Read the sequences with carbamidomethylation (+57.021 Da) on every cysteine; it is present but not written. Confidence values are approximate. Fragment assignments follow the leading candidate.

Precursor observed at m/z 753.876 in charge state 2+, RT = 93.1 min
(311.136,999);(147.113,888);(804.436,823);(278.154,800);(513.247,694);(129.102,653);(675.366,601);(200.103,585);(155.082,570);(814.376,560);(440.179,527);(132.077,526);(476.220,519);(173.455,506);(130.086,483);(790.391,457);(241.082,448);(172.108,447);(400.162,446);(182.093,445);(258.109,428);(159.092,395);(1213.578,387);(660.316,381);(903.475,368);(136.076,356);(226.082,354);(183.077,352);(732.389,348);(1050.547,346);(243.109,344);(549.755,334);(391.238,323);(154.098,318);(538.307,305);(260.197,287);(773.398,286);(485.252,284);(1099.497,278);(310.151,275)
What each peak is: y1-H2O (129.102) | y1-NH3 (130.086) | y1 (147.113) | a2 (172.108) | b2-H2O (182.093) | b2-NH3 (183.077) | b2 (200.103) | int(QE) (258.109) | y2 (278.154) | b3-H2O (310.151) | b3-NH3 (311.136) | y3 (391.238) | int(DHF) (400.162) | b4-NH3 (440.179) | b8-H2O 2+ (476.220) | int(FIDH) (513.247) | y4 (538.307) | b9-H2O 2+ (549.755) | y5 (675.366) | y6 (790.391) | b7-H2O (814.376) | y7 (903.475) | y8 (1050.547)
Peptide: QAQEFIDHFIMK
How sure: confident
Next best: none
Matched intensity: 63% | Protein: Formate acetyltransferase (pflB, D5RDZ7) | Species: Fusobacterium nucleatum | Precursor neutral mass: 1505.737 Da

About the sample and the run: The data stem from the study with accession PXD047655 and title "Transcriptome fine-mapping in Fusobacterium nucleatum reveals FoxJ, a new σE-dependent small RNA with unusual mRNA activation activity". Sample from Fusobacterium nucleatum subsp. nucleatum ATCC 23726. Sample details: strain: ATCC 23726; material: cells; genome: NZ_CP028109.1. The sample was digested using trypsin. These are HCD spectra acquired on Orbitrap Fusion.